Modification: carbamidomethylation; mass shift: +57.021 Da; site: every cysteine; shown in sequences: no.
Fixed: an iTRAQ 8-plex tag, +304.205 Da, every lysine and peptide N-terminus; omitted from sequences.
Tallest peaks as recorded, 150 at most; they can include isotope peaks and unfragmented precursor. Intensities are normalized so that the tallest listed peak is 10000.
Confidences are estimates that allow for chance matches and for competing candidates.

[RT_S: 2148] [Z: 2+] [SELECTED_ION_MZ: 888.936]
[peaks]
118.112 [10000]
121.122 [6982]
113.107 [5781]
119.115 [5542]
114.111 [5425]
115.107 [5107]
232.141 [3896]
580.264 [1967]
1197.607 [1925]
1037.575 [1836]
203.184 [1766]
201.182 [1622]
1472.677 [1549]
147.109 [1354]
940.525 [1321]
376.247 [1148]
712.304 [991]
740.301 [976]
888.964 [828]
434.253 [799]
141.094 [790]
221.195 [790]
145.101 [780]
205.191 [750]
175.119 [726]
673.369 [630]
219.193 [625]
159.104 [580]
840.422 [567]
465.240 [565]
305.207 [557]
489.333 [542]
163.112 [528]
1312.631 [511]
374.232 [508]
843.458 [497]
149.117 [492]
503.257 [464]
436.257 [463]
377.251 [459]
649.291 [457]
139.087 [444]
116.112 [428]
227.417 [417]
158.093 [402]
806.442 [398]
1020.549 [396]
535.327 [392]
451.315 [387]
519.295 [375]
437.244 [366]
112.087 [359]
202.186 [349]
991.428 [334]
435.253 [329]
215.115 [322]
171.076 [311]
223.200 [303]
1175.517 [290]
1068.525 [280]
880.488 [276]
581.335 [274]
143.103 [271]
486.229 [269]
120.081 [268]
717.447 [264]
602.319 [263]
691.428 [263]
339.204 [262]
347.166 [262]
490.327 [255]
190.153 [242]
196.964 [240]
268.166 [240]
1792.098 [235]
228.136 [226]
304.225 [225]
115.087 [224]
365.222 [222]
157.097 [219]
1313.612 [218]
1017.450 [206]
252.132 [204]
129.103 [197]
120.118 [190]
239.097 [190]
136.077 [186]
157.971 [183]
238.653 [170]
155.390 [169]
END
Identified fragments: 175.119 y1 +R | 232.141 y2 +G | 347.166 y3 +D | 503.257 y5 +GV | 602.319 y6 +V | 673.369 y7 +A | 843.458 y9 +GL | 940.525 y10 +P | 1037.575 y11 +P | 519.295 y11 2+ | 1197.607 y12 +C | 1312.631 y13 +D | 465.240 b1 +C | 580.264 b2 +D | 740.301 b3 +C | 991.428 b6 +PPG | 158.093 y1-NH3 | 215.115 y2-NH3 | 486.229 y5-NH3 | 1020.549 y11-NH3 | 1313.612 b10-H2O | 437.244 a1 | 712.304 a3 | 129.103 int. VG-CO | 157.097 int. VG | 228.136 int. AVG | 252.132 int. PPG | 268.166 int. PGL | 339.204 int. PGLA | 436.257 int. PPGLA | 535.327 int. PPGLAV | 112.087 R-NH3 immonium | 113.107 tag reporter | 114.111 tag reporter | 115.107 tag reporter | 116.112 tag reporter | 118.112 tag reporter | 119.115 tag reporter | 120.118 tag reporter | 121.122 tag reporter
ID: CDCPPGLAVGVDGR
Confidence: 99%
Modified residues: only the fixed ones
Molecular formula: C66[13C]7H121N22[15N]O24S2
Theoretical neutral mass: 1775.8601 Da
Explained intensity: 71%
Cleavages seen: 12 of 13
Precursor neutral mass: 1775.857 Da
Residues the ladder does not order: G10-V11

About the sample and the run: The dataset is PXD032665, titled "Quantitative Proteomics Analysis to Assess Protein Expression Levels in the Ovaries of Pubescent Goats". The material is from Capra hircus. Conditions of this sample: strain: Anhui white goat; material: ovary; itraq mix: prepubertal and pubertal ovaries. Proteins were digested with trypsin. The measurements were made on Q Exactive HF.